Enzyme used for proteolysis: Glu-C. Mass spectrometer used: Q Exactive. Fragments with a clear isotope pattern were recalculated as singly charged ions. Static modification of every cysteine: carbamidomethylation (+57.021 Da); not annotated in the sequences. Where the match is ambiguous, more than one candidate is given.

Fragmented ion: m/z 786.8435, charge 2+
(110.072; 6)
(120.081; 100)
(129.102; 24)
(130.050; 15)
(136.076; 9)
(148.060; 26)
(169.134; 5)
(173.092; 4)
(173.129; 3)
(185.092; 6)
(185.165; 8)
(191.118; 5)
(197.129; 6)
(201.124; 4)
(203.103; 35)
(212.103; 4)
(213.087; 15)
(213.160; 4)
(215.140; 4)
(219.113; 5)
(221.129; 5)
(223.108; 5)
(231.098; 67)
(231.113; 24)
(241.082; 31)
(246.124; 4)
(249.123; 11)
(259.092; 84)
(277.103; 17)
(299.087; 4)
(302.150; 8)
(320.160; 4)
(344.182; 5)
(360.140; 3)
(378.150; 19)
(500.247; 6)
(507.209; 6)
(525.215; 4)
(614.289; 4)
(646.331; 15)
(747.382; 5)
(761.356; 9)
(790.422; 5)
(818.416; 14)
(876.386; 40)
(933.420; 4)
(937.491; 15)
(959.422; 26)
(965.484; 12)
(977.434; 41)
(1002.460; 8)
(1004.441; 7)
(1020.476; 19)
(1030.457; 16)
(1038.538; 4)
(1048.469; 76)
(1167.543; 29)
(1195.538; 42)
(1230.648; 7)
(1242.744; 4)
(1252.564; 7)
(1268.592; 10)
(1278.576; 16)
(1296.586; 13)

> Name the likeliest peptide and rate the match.
DDIRNFDTAFTEE
Estimated confidence: 0.99
Next best: n/a

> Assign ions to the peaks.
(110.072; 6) [unknown]
(120.081; 100) [Imm-F]
(129.102; 24) [unknown]
(130.050; 15) [y1-H2O]
(136.076; 9) [unknown]
(148.060; 26) [y1]
(169.134; 5) [unknown]
(173.092; 4) [int(TA)]
(173.129; 3) [unknown]
(185.092; 6) [unknown]
(185.165; 8) [unknown]
(191.118; 5) [int(AF-CO)]
(197.129; 6) [unknown]
(201.124; 4) [unknown]
(203.103; 35) [int(TE-CO)]
(212.103; 4) [unknown]
(213.087; 15) [int(TE-H2O)]
(213.160; 4) [unknown]
(215.140; 4) [unknown]
(219.113; 5) [int(AF)]
(221.129; 5) [int(FT-CO)]
(223.108; 5) [unknown]
(231.098; 67) [int(TE)]
(231.113; 24) [int(FT-H2O)]
(241.082; 31) [unknown]
(246.124; 4) [unknown]
(249.123; 11) [int(FT)]
(259.092; 84) [y2-H2O]
(277.103; 17) [y2]
(299.087; 4) [unknown]
(302.150; 8) [int(TAF-H2O)]
(320.160; 4) [int(TAF)]
(344.182; 5) [unknown]
(360.140; 3) [y3-H2O]
(378.150; 19) [y3]
(500.247; 6) [b4]
(507.209; 6) [y4-H2O]
(525.215; 4) [y4]
(614.289; 4) [b5]
(646.331; 15) [unknown]
(747.382; 5) [unknown]
(761.356; 9) [b6]
(790.422; 5) [unknown]
(818.416; 14) [unknown]
(876.386; 40) [b7]
(933.420; 4) [unknown]
(937.491; 15) [unknown]
(959.422; 26) [b8-H2O]
(965.484; 12) [unknown]
(977.434; 41) [b8]
(1002.460; 8) [unknown]
(1004.441; 7) [unknown]
(1020.476; 19) [a9]
(1030.457; 16) [b9-H2O]
(1038.538; 4) [unknown]
(1048.469; 76) [b9]
(1167.543; 29) [a10]
(1195.538; 42) [b10]
(1230.648; 7) [unknown]
(1242.744; 4) [unknown]
(1252.564; 7) [unknown]
(1268.592; 10) [a11]
(1278.576; 16) [b11-H2O]
(1296.586; 13) [b11]